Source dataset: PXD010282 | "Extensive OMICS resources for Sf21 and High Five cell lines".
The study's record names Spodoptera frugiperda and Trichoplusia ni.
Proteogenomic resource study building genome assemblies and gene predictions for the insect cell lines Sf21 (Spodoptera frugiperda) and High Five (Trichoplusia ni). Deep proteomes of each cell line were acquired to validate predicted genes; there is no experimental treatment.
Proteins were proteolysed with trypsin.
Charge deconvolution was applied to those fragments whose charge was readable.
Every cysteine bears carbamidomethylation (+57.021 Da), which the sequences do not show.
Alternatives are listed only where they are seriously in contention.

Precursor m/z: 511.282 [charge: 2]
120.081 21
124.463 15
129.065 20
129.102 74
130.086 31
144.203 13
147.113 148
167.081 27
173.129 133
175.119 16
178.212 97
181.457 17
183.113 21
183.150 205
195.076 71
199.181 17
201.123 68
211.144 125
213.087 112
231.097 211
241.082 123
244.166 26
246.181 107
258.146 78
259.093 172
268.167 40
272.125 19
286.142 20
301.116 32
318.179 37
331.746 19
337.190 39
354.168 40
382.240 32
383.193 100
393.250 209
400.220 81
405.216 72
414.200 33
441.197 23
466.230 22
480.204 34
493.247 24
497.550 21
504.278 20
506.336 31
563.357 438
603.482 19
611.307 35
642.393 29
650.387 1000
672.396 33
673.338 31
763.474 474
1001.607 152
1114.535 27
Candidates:
1. EELSGIFVK	0.99
PTMs: none | Formula: C47H76N10O15 | Precursor neutral mass: 1020.549 Da
Peak annotations: 650.39 (y6) | 763.47 (y7) | 563.36 (y5) | 231.10 (a2) | 393.25 (y3) | 259.09 (b2) | 147.11 (y1) | 173.13 (int(LS-CO)) | 241.08 (b2-H2O) | 246.18 (y2) | 258.15 (int(LSG)) | 129.10 (y1-H2O) | 405.22 (int(SGIF)) | 201.12 (int(LS)) | 354.17 (b3-H2O) | 318.18 (int(GIF)) | 611.31 (b6-H2O) | 382.24 (y7++) | 130.09 (y1-NH3) | 506.34 (y4) | 441.20 (b4-H2O) | 183.11 (int(LS-H2O)) | 120.08 (imm F)